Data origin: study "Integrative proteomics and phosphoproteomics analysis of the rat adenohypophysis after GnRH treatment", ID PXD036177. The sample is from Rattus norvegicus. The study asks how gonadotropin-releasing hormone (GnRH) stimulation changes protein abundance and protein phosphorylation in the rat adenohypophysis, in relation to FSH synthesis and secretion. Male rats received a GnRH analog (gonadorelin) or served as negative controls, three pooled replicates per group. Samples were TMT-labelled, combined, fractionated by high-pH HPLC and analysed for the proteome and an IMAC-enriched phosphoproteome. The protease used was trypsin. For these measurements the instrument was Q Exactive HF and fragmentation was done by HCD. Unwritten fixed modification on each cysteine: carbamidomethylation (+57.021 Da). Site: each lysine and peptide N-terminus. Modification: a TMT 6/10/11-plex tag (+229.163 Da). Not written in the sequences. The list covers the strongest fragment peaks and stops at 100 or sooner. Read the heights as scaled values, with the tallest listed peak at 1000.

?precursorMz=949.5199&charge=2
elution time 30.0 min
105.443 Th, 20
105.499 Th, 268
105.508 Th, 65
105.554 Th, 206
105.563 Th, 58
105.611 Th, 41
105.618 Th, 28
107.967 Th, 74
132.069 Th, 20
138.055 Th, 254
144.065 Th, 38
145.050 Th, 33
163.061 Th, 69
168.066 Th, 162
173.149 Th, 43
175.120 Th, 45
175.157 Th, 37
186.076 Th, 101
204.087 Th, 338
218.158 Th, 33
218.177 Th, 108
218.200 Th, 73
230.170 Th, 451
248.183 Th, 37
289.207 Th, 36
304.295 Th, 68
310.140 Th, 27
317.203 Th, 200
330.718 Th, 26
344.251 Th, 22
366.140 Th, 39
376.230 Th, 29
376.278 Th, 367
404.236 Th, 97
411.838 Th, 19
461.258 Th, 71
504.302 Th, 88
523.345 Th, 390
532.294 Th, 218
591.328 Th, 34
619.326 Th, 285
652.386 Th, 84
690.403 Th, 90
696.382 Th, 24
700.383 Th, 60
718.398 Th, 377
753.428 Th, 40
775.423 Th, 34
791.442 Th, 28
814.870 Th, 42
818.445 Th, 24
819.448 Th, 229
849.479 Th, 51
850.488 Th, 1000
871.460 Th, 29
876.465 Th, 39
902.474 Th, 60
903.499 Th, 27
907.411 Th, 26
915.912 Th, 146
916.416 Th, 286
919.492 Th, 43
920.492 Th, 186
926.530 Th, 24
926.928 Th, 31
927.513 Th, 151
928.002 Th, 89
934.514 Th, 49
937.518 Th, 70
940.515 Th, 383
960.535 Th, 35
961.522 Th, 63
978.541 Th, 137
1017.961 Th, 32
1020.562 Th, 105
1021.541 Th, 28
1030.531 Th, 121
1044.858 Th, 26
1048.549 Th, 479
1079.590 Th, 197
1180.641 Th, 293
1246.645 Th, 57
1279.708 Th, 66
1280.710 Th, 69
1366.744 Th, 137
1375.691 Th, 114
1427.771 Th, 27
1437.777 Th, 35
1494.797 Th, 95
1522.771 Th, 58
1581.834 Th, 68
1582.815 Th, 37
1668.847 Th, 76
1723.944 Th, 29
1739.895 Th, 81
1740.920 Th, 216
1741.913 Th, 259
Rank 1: SSGASVTTQPTEFK [0.99]
Monoisotopic mass: 1897.0199 Da; Mass error: +2.8 ppm; Bond coverage: 13 of 13; Source protein: Polymerase delta-interacting protein 3 (Poldip3, A6HT84); Location: 404-417; Precursor neutral mass: 1897.025 Da
Explained peaks:
m/z 230.170: tag ion
m/z 289.207: a1
m/z 317.203: b1
m/z 376.278: y1
m/z 404.236: b2
m/z 461.258: b3
m/z 504.302: a4
m/z 523.345: y2
m/z 532.294: b4
m/z 591.328: a5
m/z 619.326: b5
m/z 652.386: y3
m/z 690.403: a6
m/z 700.383: b6-18
m/z 718.398: b6
m/z 753.428: y4
m/z 791.442: a7
m/z 819.448: b7
m/z 850.488: y5
m/z 902.474: b8-18
m/z 920.492: b8
m/z 940.515: precursor-18^2
m/z 960.535: y6-18
m/z 961.522: y6-17
m/z 978.541: y6
m/z 1030.531: b9-18
m/z 1048.549: b9
m/z 1079.590: y7
m/z 1180.641: y8
m/z 1246.645: b11
m/z 1279.708: y9
m/z 1280.710: y9 13C
m/z 1366.744: y10
m/z 1375.691: b12
m/z 1437.777: y11
m/z 1494.797: y12
m/z 1522.771: b13
m/z 1581.834: y13